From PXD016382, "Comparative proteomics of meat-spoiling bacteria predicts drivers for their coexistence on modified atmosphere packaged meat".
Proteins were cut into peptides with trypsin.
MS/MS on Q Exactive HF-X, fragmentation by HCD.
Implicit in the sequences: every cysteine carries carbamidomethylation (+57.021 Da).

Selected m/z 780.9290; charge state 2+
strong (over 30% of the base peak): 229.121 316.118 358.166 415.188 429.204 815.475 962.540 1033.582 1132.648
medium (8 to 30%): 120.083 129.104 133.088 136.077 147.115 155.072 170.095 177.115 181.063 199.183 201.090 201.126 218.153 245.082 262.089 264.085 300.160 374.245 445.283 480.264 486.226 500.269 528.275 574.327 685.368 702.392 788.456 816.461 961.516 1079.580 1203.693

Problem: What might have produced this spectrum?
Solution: IDEAVAFIQEAGVAK - 99%

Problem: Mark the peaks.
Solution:
147.12: y1
218.15: y2
374.25: y4
445.28: y5
574.33: y6
702.39: y7
815.48: y8
962.54: y9
1033.58: y10
1132.65: y11
1203.69: y12
229.12: b2
358.17: b3
429.20: b4
528.28: b5
129.10: y1-H2O
201.13: a2
201.09: int(EA)
245.08: int(DE)
300.16: int(EAV)
316.12: int(DEA)
415.19: int(DEAV)
120.08: imm(F)

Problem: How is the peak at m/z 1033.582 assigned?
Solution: The peak at m/z 1033.582 is assigned to y10, which represents the last 10 residues (AFIQEAGVAK), charge 1+.